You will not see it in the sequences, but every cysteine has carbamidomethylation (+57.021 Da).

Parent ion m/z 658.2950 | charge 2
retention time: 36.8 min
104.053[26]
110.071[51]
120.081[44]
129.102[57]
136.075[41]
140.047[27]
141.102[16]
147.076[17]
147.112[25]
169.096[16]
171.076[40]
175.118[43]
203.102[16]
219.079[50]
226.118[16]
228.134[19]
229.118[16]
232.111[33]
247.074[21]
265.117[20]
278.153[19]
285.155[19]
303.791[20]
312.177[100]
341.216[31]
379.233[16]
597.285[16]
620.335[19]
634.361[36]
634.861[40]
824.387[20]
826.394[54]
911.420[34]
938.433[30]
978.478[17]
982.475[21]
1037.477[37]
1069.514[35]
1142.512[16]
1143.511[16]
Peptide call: DMSGVTQFDSTK (highly likely, 90%)
PTMs: none; Molecular formula: C54H86N14O22S; Calculated monoisotopic mass: 1314.5762 Da; Backbone bonds with an ion: 5 of 11; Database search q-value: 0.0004; Source protein: Microtubule-associated protein futsch-like (LOC116298974, A0A6P8ICI1); Location: 124-135; Observed mass: 1314.575 Da; Order not fixed by the main ion series: D1-M2, G4-V5, T6-Q7, F8-T11
Annotated peaks:
104.053[26] <Imm-M>
110.071[51] <?>
120.081[44] <Imm-F>
129.102[57] <y1-H2O+>
136.075[41] <?>
140.047[27] <?>
141.102[16] <?>
147.076[17] <?>
147.112[25] <y1+>
169.096[16] <?>
171.076[40] <?>
175.118[43] <?>
203.102[16] <?>
219.079[50] <a2+>
226.118[16] <?>
228.134[19] <?>
229.118[16] <?>
232.111[33] <?>
247.074[21] <b2+>
265.117[20] <?>
278.153[19] <?>
285.155[19] <?>
303.791[20] <?>
312.177[100] <?>
341.216[31] <?>
379.233[16] <?>
597.285[16] <y5+>
620.335[19] <?>
634.361[36] <?>
634.861[40] <?>
824.387[20] <?>
826.394[54] <y7+>
911.420[34] <?>
938.433[30] <?>
978.478[17] <?>
982.475[21] <y9+>
1037.477[37] <?>
1069.514[35] <y10+>
1142.512[16] <?>
1143.511[16] <?>

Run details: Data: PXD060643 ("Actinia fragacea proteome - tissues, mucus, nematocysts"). Organism(s): Actinia fragacea. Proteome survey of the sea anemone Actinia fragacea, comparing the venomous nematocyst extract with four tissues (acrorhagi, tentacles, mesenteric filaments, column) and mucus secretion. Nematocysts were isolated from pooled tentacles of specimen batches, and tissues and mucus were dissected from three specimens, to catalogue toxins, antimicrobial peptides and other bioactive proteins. The protein sample was treated with trypsin for digestion. Instrument and fragmentation method: Q Exactive HF, HCD.